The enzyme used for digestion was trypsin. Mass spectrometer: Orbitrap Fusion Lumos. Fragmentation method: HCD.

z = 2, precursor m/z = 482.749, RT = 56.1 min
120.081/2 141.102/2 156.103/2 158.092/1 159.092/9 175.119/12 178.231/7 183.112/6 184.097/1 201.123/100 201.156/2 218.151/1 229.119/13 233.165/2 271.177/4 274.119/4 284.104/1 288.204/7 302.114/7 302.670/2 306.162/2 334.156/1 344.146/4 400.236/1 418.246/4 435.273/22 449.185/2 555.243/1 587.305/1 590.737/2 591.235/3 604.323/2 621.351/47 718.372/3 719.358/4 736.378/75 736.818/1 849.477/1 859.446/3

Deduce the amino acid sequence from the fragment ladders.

In neutral form, the 2+ precursor at m/z 482.749 has a mass of 963.483 Da.

y ladder from the C-terminus, baseline water + proton = 19.018:
y1 175.119: +156.101 = R
y2 288.204: +113.085 = L/I
y3 435.273: +147.069 = F
y4 621.351: +186.078 = W
y5 736.378: +115.027 = D
From the final y ion to the whole peptide (MH+): 228.11 = a gap (could be D + L/I, or E + V, or M + P, in either order)

b ladder as read from the N-terminus, with a proton (1.007) as the base:
b2 229.119: +228.112 = a gap (could be D + L/I, or E + V, or M + P, in either order)
b3 344.146: +115.027 = D

From these steps alone: [228.112 Da]DWFLR. Any L could be I.

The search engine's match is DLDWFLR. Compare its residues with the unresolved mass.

228.112 Da is DL, whose residues add up to 228.111.
Total: 963.481 Da calculated, 963.483 Da from the precursor.

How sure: 0.99
Assignments: {"120.081": "immonium F", "158.092": "y1-NH3", "159.092": "immonium W", "175.119": "y1", "201.123": "a2", "229.119": "b2", "271.177": "y2-NH3", "274.119": "int(DW-CO)", "288.204": "y2", "302.114": "int(DW)", "302.670": "y4-NH3(2+)", "306.162": "int(WF-CO)", "334.156": "int(WF)", "344.146": "b3", "418.246": "y3-NH3", "435.273": "y3", "449.185": "int(DWF)", "604.323": "y4-NH3", "621.351": "y4", "718.372": "y5-H2O", "719.358": "y5-NH3", "736.378": "y5"}